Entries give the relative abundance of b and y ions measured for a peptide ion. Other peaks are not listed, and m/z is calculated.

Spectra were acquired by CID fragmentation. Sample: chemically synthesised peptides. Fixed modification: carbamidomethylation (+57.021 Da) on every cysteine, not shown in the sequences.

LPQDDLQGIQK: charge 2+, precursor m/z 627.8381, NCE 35
211.1441 2 b2
275.1714 3 y2
445.2769 12 y4
454.2296 4 b4
522.7697 7 y9++
569.2566 6 b5
571.2960 100 y10++
573.3355 7 y5
682.3406 2 b6
686.4196 9 y6
801.4465 7 y7
810.3992 5 b7
867.4207 2 b8
916.4734 14 y8
980.5048 5 b9
1044.5320 13 y9
1108.5634 4 b10
1141.5848 2 y10

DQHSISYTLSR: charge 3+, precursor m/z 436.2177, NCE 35
175.1190 14 y1
188.1212 2 y3++
234.5955 2 b4++
238.6450 27 y4++
244.0928 4 b2
262.1510 51 y2
291.1375 14 b5++
320.1767 45 y5++
334.6536 24 b6++
363.6927 29 y6++
375.2350 73 y3
416.1852 57 b7++
420.2347 4 y7++
466.7090 53 b8++
468.1837 8 b4
476.2827 100 y4
523.2511 39 b9++
532.2802 4 y9++
566.7671 4 b10++
581.2678 37 b5
639.3461 29 y5
668.2998 16 b6
726.3781 20 y6
831.3632 8 b7
932.4108 2 b8

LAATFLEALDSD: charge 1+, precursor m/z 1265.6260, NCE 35
504.2816 3 b5
617.3657 11 b6
649.2675 4 y6
746.4083 35 b7
762.3516 7 y7
817.4454 81 b8
909.4200 3 y8
930.5295 100 b9
1010.4677 6 y9
1045.5564 96 b10
1081.5048 5 y10
1132.5885 81 b11

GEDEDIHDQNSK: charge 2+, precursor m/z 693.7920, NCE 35
234.1448 5 y2
302.0983 5 b3
348.1878 14 y3
456.1725 5 b8++
476.2463 43 y4
543.2465 10 y9++
546.1678 29 b5
577.2233 10 b10++
591.2733 100 y5
600.7600 62 y10++
620.7393 24 b11++
659.2519 43 b6
665.2813 14 y11++
728.3322 95 y6
796.3108 81 b7
841.4163 38 y7
911.3377 67 b8
956.4432 29 y8
1039.3964 14 b9
1153.4392 14 b10
1240.4713 29 b11

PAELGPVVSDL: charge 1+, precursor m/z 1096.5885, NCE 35
411.2238 9 b4
433.2293 5 y4
468.2453 7 b5
565.2980 2 b6
629.3505 31 y6
664.3665 38 b7
686.3719 46 y7
763.4349 100 b8
799.4560 31 y8
850.4669 27 b9
928.4986 13 y9
965.4938 92 b10
999.5357 2 y10

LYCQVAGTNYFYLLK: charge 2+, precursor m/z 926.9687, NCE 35
260.1969 2 y2
277.1547 1 b2
373.2809 6 y3
437.1853 6 b3
480.7631 1 y7++
531.2869 2 y8++
536.3442 10 y4
565.2439 7 b4
595.3162 2 y10++
644.8505 4 y11++
664.3123 25 b5
683.4127 10 y5
735.3494 31 b6
788.8951 30 y13++
792.3709 14 b7
846.4760 16 y6
870.4267 19 y14++
893.4186 20 b8
960.5189 27 y7
1007.4615 4 b9
1061.5667 14 y8
1118.5880 82 y9
1170.5248 6 b10
1189.6252 100 y10
1288.6936 23 y11
1317.5933 8 b11
1416.7522 11 y12
1480.6566 10 b12
1576.7828 5 y13
1593.7406 12 b13
1706.8247 10 b14

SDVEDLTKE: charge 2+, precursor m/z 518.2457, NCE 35
148.0604 10 y1
203.0663 13 b2
245.6472 2 y4++
276.1554 26 y2
302.1347 14 b3
303.1607 2 y5++
367.6820 3 y6++
377.2031 16 y3
417.2162 11 y7++
431.1772 22 b4
444.7191 39 b8++
490.2871 19 y4
546.2042 10 b5
605.3141 30 y5
659.2883 31 b6
734.3567 45 y6
760.3359 62 b7
833.4251 40 y7
888.4309 100 b8
948.4520 1 y8

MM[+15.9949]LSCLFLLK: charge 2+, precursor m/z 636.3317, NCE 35
260.1969 5 y2
279.0832 21 b2
373.2809 9 y3
392.1672 14 b3
479.1992 6 b4
520.3494 12 y4
570.8114 18 y9++
752.3140 4 b6
793.4641 14 y6
880.4961 52 y7
899.3824 6 b7
993.5801 100 y8
1012.4664 8 b8
1125.5505 11 b9
1140.6156 5 y9

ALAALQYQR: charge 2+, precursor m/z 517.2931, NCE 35
175.1190 11 y1
185.1284 25 b2
256.1656 42 b3
303.1775 23 y2
327.2027 45 b4
354.1954 14 y5++
389.7140 5 y6++
425.2325 49 y7++
440.2867 57 b5
466.2408 58 y3
481.7745 11 y8++
568.3453 51 b6
594.2994 100 y4
707.3835 68 y5
731.4086 18 b7
778.4206 62 y6
849.4577 78 y7
859.4672 22 b8